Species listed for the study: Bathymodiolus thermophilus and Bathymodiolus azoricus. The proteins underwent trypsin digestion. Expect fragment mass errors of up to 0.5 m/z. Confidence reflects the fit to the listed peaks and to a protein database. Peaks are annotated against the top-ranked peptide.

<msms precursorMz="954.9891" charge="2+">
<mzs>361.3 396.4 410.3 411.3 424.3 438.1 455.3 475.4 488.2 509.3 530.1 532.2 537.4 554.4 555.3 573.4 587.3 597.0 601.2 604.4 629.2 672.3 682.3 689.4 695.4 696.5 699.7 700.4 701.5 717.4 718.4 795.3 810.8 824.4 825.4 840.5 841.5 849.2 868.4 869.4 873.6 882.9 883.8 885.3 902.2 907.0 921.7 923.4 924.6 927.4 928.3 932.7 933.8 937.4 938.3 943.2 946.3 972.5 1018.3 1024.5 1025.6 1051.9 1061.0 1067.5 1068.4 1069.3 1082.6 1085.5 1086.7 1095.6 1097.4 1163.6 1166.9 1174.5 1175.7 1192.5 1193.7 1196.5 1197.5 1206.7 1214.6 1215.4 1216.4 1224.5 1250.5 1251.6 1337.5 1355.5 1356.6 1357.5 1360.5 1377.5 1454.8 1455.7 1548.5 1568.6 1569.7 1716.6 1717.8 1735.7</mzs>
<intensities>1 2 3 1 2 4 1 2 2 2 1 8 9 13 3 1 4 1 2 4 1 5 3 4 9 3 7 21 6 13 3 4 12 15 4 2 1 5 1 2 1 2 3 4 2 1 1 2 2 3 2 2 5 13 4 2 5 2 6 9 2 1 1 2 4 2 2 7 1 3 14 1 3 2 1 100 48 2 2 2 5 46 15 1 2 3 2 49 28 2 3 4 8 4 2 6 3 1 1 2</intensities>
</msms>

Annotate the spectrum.
475.4 -> y3 +NWR, 532.2 -> y4 +G, 695.4 -> y5 +Y, 824.4 -> y6 +E, 937.4 -> y7 +I, 1024.5 -> y8 +S, 1095.6 -> y9 +A, 1192.5 -> y10 +P, 1355.5 -> y11 +Y, 1454.8 -> y12 +V, 1568.6 -> y13 +N, 554.4 -> b6, 717.4 -> b7 +Y, 885.3 -> b9 +PA, 1085.5 -> b11 +SI, 1214.6 -> b12 +E, 438.1 -> b5-NH3, 537.4 -> b6-NH3, 700.4 -> b7-NH3, 1067.5 -> b11-H2O, 1068.4 -> b11-NH3, 1197.5 -> b12-NH3, 689.4 -> a7, 555.3 -> b6 isotope, 696.5 -> y5 isotope, 701.5 -> b7-NH3 isotope, 718.4 -> b7 isotope, 825.4 -> y6 isotope, 938.3 -> y7 isotope, 1025.6 -> y8 isotope, 1069.3 -> b11-NH3 isotope, 1193.7 -> y10 isotope, 1356.6 -> y11 isotope, 1455.7 -> y12 isotope, 1569.7 -> y13 isotope

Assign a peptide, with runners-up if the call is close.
{"VIGANVYPASIEYGNWR": "99%"}